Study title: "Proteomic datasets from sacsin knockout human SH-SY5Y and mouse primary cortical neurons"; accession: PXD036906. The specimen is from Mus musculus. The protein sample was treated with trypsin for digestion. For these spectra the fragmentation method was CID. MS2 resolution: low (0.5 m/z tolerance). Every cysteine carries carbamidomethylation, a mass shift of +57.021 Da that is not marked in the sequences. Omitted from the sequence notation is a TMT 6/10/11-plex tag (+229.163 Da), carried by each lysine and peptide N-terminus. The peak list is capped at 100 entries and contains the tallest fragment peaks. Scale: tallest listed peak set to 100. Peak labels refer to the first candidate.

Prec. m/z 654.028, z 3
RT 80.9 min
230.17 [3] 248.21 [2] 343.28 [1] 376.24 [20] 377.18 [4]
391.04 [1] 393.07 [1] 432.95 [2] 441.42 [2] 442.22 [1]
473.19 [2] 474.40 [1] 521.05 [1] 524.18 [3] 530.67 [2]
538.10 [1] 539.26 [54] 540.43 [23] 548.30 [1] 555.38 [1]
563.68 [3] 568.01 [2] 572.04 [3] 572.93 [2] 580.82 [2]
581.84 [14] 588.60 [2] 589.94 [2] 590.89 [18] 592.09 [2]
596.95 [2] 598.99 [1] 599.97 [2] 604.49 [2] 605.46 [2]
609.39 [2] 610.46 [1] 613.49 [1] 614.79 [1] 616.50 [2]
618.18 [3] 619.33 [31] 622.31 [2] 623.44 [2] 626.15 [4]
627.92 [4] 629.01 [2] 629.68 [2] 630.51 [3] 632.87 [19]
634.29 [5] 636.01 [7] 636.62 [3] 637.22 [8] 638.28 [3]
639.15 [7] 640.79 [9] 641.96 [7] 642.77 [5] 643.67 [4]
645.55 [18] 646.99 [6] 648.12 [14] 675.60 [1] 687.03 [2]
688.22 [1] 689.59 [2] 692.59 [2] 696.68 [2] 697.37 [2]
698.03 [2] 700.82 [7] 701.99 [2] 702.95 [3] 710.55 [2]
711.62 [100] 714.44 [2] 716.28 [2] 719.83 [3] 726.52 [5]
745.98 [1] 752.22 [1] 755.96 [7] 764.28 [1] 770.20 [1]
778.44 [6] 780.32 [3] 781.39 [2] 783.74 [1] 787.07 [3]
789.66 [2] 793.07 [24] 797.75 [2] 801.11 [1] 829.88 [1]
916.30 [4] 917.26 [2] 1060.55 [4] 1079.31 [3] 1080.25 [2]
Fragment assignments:
mz,ion
376.24,y1
377.18,y1 isotope
539.26,y2
581.84,b8-H2O²⁺
590.89,b8²⁺
648.12,precursor-H2O³⁺
711.62,b10²⁺
793.07,b11²⁺
Plausible peptides:
1. DLSIEEYTQIYK (confidence 98%)
PTMs: only the fixed ones
Formula: C84[13C]8H144N16[15N]2O28
Bond coverage: 3 of 11
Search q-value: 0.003
Species: Mus musculus